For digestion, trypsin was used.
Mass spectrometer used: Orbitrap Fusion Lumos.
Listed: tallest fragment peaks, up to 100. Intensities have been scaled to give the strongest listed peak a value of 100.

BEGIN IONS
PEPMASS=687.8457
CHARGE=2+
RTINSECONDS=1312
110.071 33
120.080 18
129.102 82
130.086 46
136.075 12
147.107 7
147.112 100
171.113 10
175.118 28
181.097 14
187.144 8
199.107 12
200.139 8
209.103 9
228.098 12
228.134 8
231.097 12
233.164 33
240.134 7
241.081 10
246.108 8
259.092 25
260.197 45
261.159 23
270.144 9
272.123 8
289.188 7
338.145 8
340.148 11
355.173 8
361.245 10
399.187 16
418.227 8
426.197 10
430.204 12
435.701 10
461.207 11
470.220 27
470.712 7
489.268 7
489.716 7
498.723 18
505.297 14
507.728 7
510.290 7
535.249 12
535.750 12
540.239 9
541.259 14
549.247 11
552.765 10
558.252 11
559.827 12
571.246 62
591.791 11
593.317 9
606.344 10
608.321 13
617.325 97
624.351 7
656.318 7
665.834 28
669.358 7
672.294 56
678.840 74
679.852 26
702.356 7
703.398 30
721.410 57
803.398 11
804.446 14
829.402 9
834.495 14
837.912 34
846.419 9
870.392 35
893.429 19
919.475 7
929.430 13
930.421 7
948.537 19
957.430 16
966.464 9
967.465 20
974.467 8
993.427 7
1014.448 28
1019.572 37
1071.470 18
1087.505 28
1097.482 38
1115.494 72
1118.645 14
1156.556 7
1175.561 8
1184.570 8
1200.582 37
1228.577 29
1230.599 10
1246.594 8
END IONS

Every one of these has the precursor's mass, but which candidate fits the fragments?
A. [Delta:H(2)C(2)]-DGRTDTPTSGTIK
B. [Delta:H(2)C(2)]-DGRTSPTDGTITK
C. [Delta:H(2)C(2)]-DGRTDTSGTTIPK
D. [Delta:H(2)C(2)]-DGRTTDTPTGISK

The answer is A, [Delta:H(2)C(2)]-DGRTDTPTSGTIK.

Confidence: 85%
Explained peaks:
m/z 147.112: y(1)
m/z 260.197: y(2)
m/z 361.245: y(3)
m/z 505.297: y(5)
m/z 606.344: y(6)
m/z 703.398: y(7)
m/z 804.446: y(8)
m/z 919.475: y(9)
m/z 617.325: y(12)^2
m/z 355.173: b(3)
m/z 571.246: b(5)
m/z 672.294: b(6)
m/z 870.392: b(8)
m/z 435.701: b(8)^2
m/z 957.430: b(9)
m/z 1014.448: b(10)
m/z 507.728: b(10)^2
m/z 1115.494: b(11)
m/z 558.252: b(11)^2
m/z 1228.577: b(12)
m/z 129.102: y(1)-18
m/z 130.086: y(1)-17
m/z 608.321: y(12)-18^2
m/z 338.145: b(3)-17
m/z 498.723: b(10)-18^2
m/z 1097.482: b(11)-18
m/z 549.247: b(11)-18^2
m/z 929.430: a(9)
m/z 1087.505: a(11)
m/z 1200.582: a(12)
m/z 678.840: parent-18^2
m/z 171.113: internal TP-28
m/z 181.097: internal TP-18
m/z 199.107: internal TP
m/z 228.098: internal TSG-18
m/z 246.108: internal TSG
m/z 430.204: internal GRTD